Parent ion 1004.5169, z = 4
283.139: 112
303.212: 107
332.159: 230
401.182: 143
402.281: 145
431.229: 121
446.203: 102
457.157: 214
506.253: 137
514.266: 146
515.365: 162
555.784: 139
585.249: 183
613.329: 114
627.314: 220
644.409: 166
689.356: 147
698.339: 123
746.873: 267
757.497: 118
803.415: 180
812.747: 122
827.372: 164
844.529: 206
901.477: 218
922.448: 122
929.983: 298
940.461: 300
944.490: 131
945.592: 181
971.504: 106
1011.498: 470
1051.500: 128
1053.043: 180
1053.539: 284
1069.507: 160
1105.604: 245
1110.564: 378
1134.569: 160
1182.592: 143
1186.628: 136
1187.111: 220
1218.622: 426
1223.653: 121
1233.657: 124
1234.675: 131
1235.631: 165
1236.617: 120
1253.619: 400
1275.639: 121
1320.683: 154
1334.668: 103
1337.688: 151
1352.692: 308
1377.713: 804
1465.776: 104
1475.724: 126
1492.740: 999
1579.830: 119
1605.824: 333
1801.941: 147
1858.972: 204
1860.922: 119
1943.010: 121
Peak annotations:
mz,ion
303.212,y2+
402.281,y3+
515.365,y4+
644.409,y5+
757.497,y6+
844.529,y7+
1105.604,y9+
1233.657,y10+
1320.683,y11+
1377.713,y12+
689.356,y12++
1492.740,y13+
746.873,y13++
1605.824,y14+
803.415,y14++
1801.941,y16+
901.477,y16++
1858.972,y17+
929.983,y17++
1053.043,y19++
1134.569,y20++
1218.622,y22++
812.747,y22+++
1275.639,y23++
827.372,b7+
940.461,b8+
1069.507,b9+
1182.592,b10+
1253.619,b11+
627.314,b11++
1352.692,b12+
1465.776,b13+
1579.830,b14+
1475.724,y13-NH3+
922.448,b8-H2O+
1051.500,b9-H2O+
1235.631,b11-H2O+
1334.668,b12-H2O+
283.139,int(NPA)
332.159,int(PAY)
401.182,int(VM(ox)GP)
431.229,int(PAYV)
446.203,int(NPAY)
457.157,int(PDED)
585.249,int(PDEDK)
698.339,int(PDEDKI)
1053.539,y19++ iso1
Leading candidate: ELPDEDKIELAVINPAYVM(ox)GPVIN(deam)GSQC(cam)TSLEIVKR, high, 99%
Modifications: oxidation on M19, deamidation on N24 and carbamidomethylation on C28
Formula: C175H288N44O59S2
Mass error: +1.4 ppm
Matched intensity: 78%
Cleavages seen: 24 of 35
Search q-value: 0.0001
Observed mass: 4014.038 Da
Residues the ladder does not order: E1-K7, P15-A16, V18-M19, P21-V22, C28-T29, K35-R36

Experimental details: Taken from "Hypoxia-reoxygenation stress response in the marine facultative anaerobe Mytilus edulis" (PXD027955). organism=Mytilus edulis. Experimental condition: material: digestive gland mitochondria; extract: phosphoprotein enrichment; treatment: normoxic control. Digested with trypsin. Instrument | Q Exactive.